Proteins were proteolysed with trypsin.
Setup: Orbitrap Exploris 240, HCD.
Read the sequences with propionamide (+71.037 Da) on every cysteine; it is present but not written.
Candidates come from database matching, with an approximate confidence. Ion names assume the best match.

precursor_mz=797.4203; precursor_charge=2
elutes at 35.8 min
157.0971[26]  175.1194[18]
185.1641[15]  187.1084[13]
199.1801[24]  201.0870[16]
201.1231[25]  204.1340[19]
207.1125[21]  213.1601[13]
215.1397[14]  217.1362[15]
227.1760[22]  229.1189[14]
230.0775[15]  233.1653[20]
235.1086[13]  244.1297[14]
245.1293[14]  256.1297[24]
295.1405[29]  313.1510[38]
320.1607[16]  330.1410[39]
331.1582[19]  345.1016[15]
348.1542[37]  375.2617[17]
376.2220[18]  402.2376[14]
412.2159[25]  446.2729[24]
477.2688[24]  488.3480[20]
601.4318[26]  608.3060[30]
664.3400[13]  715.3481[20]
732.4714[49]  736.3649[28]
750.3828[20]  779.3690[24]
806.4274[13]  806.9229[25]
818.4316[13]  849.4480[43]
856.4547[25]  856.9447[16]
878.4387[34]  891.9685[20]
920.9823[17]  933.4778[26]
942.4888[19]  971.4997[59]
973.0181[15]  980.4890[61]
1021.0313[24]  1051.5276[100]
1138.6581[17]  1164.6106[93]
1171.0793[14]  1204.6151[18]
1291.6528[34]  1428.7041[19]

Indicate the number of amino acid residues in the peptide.
Number of residues: 16.

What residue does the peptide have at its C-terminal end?
Lysine, i.e. K.

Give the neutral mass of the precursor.
Subtract 1.00728 from the m/z and multiply the result by 2: 1592.826 Da.

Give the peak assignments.
m/z 204.1340: y2
m/z 376.2220: y4
m/z 477.2688: y5
m/z 608.3060: y6
m/z 736.3649: y7
m/z 849.4480: y8
m/z 980.4890: y9
m/z 1051.5276: y10
m/z 1164.6106: y11
m/z 157.0971: b2
m/z 244.1297: b3
m/z 331.1582: b4
m/z 187.1084: y2-NH3
m/z 313.1510: b4-H2O
m/z 412.2159: b5-H2O

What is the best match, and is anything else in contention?
#1 GVSSVLAMLQMTTAGK: 99%

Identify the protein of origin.
Plasminogen activator inhibitor 1 (Serpine1, P22777), residues 61 to 76.